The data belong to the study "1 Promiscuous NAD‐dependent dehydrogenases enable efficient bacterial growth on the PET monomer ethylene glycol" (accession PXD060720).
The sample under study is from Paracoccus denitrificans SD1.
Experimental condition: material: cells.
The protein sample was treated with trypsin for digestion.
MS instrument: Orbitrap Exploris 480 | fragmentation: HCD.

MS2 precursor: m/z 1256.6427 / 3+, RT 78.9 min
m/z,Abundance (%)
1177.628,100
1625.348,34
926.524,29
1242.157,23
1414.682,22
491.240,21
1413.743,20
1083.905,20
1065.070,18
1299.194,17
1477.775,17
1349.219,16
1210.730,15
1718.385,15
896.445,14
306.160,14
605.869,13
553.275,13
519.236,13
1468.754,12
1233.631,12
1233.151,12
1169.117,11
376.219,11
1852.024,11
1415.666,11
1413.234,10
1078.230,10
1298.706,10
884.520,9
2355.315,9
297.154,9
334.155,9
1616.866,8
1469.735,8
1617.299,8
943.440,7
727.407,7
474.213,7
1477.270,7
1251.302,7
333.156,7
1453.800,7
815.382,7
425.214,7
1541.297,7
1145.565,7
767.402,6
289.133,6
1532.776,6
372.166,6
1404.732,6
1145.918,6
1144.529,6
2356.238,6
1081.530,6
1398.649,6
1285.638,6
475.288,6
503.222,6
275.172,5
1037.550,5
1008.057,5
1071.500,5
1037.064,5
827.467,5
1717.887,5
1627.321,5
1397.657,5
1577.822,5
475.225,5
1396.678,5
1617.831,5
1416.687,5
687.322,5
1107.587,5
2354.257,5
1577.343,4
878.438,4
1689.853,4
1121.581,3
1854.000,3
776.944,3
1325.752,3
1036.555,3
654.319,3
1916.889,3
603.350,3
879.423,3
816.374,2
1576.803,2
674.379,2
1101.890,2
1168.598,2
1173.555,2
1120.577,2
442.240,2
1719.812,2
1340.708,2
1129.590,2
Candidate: WFGGAPAQQQTLEPQGGYPTTVQDGRLPLAQVTGAK
Chance of being right: 98%
Modified residues: none; Chemical formula: C168H259N47O52; Monoisotopic mass: 3766.9067 Da; Mass error: -0.1 ppm; Share of listed intensity explained: 74%; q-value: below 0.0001; Order not shown by the fragments: W1-F2, G3-A5, P14-Q15, P19-T20, G25-L27, P28-L29, G34-K36
Ion assignments: [(275.172, "y3+"), (297.154, "int(PAQ)"), (306.160, "a2+"), (333.156, "int(FGGA)"), (334.155, "b2+"), (376.219, "y4+"), (425.214, "int(PAQQ)"), (442.240, "int(DGRL)"), (475.288, "y5+"), (491.240, "a5+"), (503.222, "int(PQGGY)"), (519.236, "b5+"), (553.275, "int(PAQQQ)"), (603.350, "y6+"), (605.869, "y12++"), (654.319, "int(PAQQQT)"), (674.379, "y7+"), (687.322, "b7+"), (727.407, "y14++"), (776.944, "y15++"), (815.382, "b8+"), (827.467, "y16++"), (884.520, "y9+"), (926.524, "y18++"), (943.440, "b9+"), (1008.057, "y19++"), (1036.555, "y20++"), (1037.064, "y20++ M+1"), (1065.070, "y21++"), (1071.500, "b10+"), (1120.577, "y22-NH3++"), (1169.117, "y23-NH3++"), (1177.628, "y23++"), (1210.730, "y12+"), (1233.151, "y24-H2O++"), (1233.631, "y24-NH3++"), (1242.157, "y24++"), (1285.638, "b12+"), (1298.706, "y25++"), (1325.752, "y13+"), (1340.708, "y26-NH3++"), (1349.219, "y26++"), (1396.678, "b13-H2O+"), (1397.657, "b13-NH3+"), (1398.649, "b13-NH3+ M+1"), (1404.732, "y27-NH3++"), (1413.234, "y27++"), (1413.743, "y27++ M+1"), (1414.682, "b13+"), (1453.800, "y14+"), (1468.754, "y28-NH3++"), (1477.270, "y28++"), (1477.775, "y28++ M+1"), (1532.776, "y29-NH3++"), (1541.297, "y29++"), (1576.803, "y30++"), (1625.348, "y31++"), (1717.887, "y34++"), (1718.385, "y34++ M+1"), (1852.024, "y18+"), (1916.889, "b18+"), (2354.257, "y23+")]